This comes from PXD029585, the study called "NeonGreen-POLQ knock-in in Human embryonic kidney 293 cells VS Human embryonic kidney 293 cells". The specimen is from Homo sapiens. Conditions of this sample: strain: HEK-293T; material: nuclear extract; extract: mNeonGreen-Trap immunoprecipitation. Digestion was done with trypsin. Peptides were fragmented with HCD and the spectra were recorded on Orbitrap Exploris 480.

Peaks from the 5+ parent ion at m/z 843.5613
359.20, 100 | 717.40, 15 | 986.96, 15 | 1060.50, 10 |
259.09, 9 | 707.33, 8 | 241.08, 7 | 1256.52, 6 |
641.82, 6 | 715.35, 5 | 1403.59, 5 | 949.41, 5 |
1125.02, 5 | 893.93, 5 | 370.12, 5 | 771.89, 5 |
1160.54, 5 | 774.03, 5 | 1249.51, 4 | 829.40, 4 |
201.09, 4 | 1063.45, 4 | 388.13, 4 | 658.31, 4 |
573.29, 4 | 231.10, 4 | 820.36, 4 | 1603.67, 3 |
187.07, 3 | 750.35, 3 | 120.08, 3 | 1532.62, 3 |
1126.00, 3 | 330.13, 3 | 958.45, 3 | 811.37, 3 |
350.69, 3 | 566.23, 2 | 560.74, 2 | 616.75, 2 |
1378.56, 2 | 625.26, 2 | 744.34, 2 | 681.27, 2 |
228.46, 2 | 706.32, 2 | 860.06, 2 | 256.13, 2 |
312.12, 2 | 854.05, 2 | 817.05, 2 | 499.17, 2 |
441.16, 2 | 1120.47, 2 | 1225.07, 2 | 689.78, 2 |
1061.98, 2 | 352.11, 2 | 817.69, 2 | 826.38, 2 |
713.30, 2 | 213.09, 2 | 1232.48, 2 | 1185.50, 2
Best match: SSVM(ox)RENENGEEEEEEAEFGEEDLFHQQGDPRTTSR (confidence 0.99)
Modifications: oxidation on M4
Chemical formula: C170H257N51O73S
Theoretical neutral mass: 4212.7686 Da
Matched intensity: 86%
Bond coverage: 21 of 35
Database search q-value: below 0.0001
From protein: Lamin-B2 (LMNB2, Q03252)
Measured neutral mass: 4212.770 Da
Order taken from the database: S1-E6, Q27-D30, P31-R36
Marked peaks:
- imm. F, 120.08
- internal GE, 187.07
- internal EA, 201.09
- internal DP, 213.09
- internal EE-CO, 231.10
- internal EE-H2O, 241.08
- b3-H2O, 256.13
- internal EE, 259.09
- internal EEA-H2O, 312.12
- internal EEA, 330.13
- y6-NH3++, 350.69
- y6++, 359.20
- internal EEE-H2O, 370.12
- internal EEE, 388.13
- b10++, 560.74
- y10++, 573.29
- b11-NH3++, 616.75
- b11++, 625.26
- y11++, 641.82
- y17+++, 658.31
- b12-NH3++, 681.27
- b12++, 689.78
- b6, 706.32
- y18+++, 707.33
- y12++, 715.35
- y6, 717.40
- y19+++, 750.35
- y13++, 771.89
- y20+++, 774.03
- y21+++, 817.05
- b7, 820.36
- y14++, 829.40
- y22+++, 860.06
- y15++, 893.93
- b8, 949.41
- y16++, 958.45
- y17++, 986.96
- y18++, 1060.50
- b9, 1063.45
- b10, 1120.47
- y19++, 1125.02
- y20++, 1160.54
- y21++, 1225.07
- b11-NH3, 1232.48
- b11, 1249.51
- b12, 1378.56